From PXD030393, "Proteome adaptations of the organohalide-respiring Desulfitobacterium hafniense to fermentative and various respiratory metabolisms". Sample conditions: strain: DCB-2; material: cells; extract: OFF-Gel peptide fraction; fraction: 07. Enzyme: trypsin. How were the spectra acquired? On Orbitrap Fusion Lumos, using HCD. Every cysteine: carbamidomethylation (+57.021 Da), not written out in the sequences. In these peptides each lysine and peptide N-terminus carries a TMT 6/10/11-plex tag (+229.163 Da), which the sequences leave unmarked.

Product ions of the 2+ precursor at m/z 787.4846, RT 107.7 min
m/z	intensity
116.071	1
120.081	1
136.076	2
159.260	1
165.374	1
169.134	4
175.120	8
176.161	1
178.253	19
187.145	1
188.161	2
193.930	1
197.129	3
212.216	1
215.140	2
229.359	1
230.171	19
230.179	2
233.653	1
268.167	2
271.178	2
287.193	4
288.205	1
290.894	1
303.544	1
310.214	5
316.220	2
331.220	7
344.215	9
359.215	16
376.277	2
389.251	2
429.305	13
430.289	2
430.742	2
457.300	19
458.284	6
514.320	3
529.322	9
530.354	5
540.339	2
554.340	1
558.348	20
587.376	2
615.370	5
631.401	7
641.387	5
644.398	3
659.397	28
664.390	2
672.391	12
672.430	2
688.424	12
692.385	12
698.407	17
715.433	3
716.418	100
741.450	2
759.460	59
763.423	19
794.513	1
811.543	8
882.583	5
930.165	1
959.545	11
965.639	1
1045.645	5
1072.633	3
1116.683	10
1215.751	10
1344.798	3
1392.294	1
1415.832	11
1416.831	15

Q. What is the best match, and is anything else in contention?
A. EVAYAPVILTLR [0.99]

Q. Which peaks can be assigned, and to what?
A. 136.076 -> immonium Y, 175.120 -> y1+, 230.171 -> tag ion, 268.167 -> internal APV, 271.178 -> y2-NH3+, 288.205 -> y2+, 310.214 -> internal PVI, 331.220 -> a1+, 359.215 -> b1+, 389.251 -> y3+, 430.289 -> a2+, 458.284 -> b2+, 514.320 -> y9-H2O++, 529.322 -> b3+, 664.390 -> a4+, 692.385 -> b4+, 763.423 -> b5+, 794.513 -> y7-NH3+, 811.543 -> y7+, 882.583 -> y8+, 959.545 -> b7+, 1045.645 -> y9+, 1072.633 -> b8+, 1116.683 -> y10+, 1215.751 -> y11+

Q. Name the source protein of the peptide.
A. Uncharacterized protein (Dhaf_3409, B8FPJ5), residues 85 to 96.

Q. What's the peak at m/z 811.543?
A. mz=811.543; ion=y7+; description=the last 7 residues (PVILTLR), charge 1+

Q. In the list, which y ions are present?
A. y1, y2, y3, y7, y8, y9, y10 and y11.